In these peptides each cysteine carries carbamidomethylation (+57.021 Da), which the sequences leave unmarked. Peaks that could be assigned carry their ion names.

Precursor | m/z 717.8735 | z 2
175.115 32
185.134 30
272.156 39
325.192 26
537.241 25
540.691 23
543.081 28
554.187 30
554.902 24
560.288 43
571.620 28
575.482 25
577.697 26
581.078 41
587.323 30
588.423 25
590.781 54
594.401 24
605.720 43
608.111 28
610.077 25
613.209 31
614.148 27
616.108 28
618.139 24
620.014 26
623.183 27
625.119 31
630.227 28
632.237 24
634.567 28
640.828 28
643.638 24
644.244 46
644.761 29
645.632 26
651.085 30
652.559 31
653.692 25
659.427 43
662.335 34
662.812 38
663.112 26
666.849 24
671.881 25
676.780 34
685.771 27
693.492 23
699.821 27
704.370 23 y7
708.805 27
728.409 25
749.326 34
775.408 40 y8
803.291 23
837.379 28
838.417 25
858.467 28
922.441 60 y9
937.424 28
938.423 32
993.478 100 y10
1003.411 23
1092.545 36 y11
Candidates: {"LAGTVAM[+15.9949]ANSLAGSR": "high"}
Mods: oxidation on M7
Precursor error: +1.9 ppm
Intensity explained: 13%
From protein: Uncharacterized protein (TGME49_207370, S8GKV7)
Precursor neutral mass: 1433.732 Da
Order not shown by the fragments: L1-T4, N9-R15

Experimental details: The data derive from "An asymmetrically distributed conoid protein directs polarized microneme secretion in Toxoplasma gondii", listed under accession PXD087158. The specimen is from Toxoplasma gondii ME49. Conditions of this sample: extract: streptavidin enrichment of biotinylated proteins, in-gel tryptic digest. Enzyme: trypsin.